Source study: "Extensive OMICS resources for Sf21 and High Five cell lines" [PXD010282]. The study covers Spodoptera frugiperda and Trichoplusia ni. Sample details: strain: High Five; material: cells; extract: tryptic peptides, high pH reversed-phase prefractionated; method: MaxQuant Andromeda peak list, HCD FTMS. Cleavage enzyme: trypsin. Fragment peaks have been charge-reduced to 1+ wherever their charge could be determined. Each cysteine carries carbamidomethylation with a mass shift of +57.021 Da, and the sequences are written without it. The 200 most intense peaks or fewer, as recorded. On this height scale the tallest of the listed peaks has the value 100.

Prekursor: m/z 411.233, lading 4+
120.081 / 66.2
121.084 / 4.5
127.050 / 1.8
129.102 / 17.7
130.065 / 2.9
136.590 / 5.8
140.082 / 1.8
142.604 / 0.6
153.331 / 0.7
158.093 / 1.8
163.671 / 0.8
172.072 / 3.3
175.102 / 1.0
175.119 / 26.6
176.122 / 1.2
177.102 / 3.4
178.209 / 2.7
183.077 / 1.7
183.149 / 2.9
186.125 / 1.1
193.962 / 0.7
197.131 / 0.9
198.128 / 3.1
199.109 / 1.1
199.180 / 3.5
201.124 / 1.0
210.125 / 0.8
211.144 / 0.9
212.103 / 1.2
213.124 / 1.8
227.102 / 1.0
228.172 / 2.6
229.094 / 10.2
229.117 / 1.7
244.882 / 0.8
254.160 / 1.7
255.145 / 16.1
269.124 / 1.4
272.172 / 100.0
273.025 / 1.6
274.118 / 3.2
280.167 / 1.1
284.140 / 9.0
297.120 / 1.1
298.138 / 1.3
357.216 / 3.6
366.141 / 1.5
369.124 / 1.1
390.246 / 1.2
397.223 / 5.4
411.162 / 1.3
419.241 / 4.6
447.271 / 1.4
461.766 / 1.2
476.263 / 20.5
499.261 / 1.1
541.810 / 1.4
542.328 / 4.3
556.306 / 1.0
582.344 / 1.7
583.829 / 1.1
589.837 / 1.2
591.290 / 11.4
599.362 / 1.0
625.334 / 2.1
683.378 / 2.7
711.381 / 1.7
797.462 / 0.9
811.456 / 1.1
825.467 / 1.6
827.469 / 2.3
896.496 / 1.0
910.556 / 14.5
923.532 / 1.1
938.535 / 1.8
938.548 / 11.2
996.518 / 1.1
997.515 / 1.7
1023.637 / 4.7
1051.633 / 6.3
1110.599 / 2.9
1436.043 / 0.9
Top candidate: KVEGKPWLLDGFPR
Confidence in the match: 99%
Elemental formula: C78H120N20O19
Calculated monoisotopic mass: 1640.9039 Da
Matched intensity: 75%
Bonds covered: 10 of 13
Taxon: Trichoplusia ni
Observed mass: 1640.903 Da
Residues whose order the peaks leave open: K1-V2, G4-K5, P6-W7
Fragment annotation: y1 = 175.119, y2 = 272.172, y2^2 = 136.590, y3 = 419.241, y3^2 = 210.125, y4 = 476.263, y5 = 591.290, b2 = 228.172, b3 = 357.216, b5 = 542.328, b7 = 825.467, b8 = 938.548, b9 = 1051.633, b10^2 = 583.829, y1-NH3 = 158.093, y2-H2O = 254.160, y2-NH3 = 255.145, b2-NH3 = 211.144, b4-NH3^2 = 199.109, a8 = 910.556, a9 = 1023.637, internal GK = 186.125, internal VE-CO = 201.124, internal VE = 229.117, internal PW = 284.140, internal PWL = 397.223, internal PWLLD = 625.334, Imm-F = 120.081, Imm-F 13C = 121.084, y1 13C = 176.122